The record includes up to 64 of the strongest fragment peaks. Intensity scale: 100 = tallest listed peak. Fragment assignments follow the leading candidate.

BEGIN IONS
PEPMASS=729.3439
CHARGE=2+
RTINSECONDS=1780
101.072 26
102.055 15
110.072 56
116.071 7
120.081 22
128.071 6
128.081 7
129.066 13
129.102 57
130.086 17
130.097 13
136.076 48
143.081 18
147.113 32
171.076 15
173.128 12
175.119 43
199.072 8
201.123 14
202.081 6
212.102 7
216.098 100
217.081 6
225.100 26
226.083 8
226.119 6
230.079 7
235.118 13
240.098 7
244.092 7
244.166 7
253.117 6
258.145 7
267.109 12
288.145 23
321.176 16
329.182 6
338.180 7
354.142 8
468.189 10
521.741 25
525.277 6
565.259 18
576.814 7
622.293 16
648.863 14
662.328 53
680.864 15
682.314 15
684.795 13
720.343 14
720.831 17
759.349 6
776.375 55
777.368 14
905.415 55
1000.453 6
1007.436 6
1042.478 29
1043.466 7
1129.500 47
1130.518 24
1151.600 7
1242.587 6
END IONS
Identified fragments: 102.06 -> Imm-E; 110.07 -> Imm-H; 173.13 -> internal-IS-CO; 175.12 -> y1+; 199.07 -> b2-NH3+; 201.12 -> internal-IS; 212.10 -> internal-NP; 216.10 -> b2+; 225.10 -> internal-SH; 226.08 -> internal-EN-H2O; 244.09 -> internal-EN; 267.11 -> internal-HE; 329.18 -> b3+; 338.18 -> internal-ISH; 354.14 -> internal-SHE; 521.74 -> y9++; 565.26 -> y10++; 662.33 -> y6+; 682.31 -> b6+; 720.34 -> precursor-H2O++; 720.83 -> precursor-NH3++; 759.35 -> y7-NH3+; 776.38 -> y7+; 905.42 -> y8+; 1042.48 -> y9+; 1129.50 -> y10+; 1242.59 -> y11+
Candidate: TNISHENPTGTMR - 0.99
PTMs: none
Matched intensity: 56%
Cleavages seen: 7 of 12
Source protein: Discs large 5, isoform A (Dlg5, Q9VKG8)
Organism: Drosophila melanogaster
Observed mass: 1456.673 Da
Order taken from the database: T1-N2, P8-M12

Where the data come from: The sample was taken from Drosophila melanogaster. The proteins were cleaved with trypsin. The measurements used Q Exactive as the mass spectrometer and HCD for fragmentation.